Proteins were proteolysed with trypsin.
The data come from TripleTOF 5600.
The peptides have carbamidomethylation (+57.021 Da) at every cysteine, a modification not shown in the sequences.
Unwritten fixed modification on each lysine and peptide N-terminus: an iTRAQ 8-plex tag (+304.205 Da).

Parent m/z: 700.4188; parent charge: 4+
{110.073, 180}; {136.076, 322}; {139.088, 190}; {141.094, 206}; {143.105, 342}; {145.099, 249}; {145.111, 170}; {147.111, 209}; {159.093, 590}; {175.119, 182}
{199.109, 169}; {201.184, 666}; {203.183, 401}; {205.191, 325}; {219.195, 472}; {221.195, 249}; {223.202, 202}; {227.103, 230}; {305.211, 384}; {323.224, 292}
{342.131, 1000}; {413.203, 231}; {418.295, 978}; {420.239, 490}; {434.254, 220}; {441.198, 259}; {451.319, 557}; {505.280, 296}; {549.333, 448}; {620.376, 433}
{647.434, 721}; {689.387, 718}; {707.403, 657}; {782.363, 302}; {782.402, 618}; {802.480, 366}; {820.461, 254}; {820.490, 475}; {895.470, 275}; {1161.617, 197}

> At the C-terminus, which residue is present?
K (lysine).

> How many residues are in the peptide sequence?
Residue count: 17.

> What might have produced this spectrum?
IMASLPEDVVVFNKPVK
Est. probability: 0.99
Alternatives: none

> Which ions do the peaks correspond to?
305.211 (tag ion), 342.131 (internal PED), 418.295 (b(1)), 441.198 (internal PEDV), 451.319 (y(1)), 549.333 (b(2)), 620.376 (b(3)), 647.434 (y(3)), 689.387 (b(4)-H2O), 707.403 (b(4)), 802.480 (b(5)-H2O), 820.490 (b(5)), 1161.617 (b(8))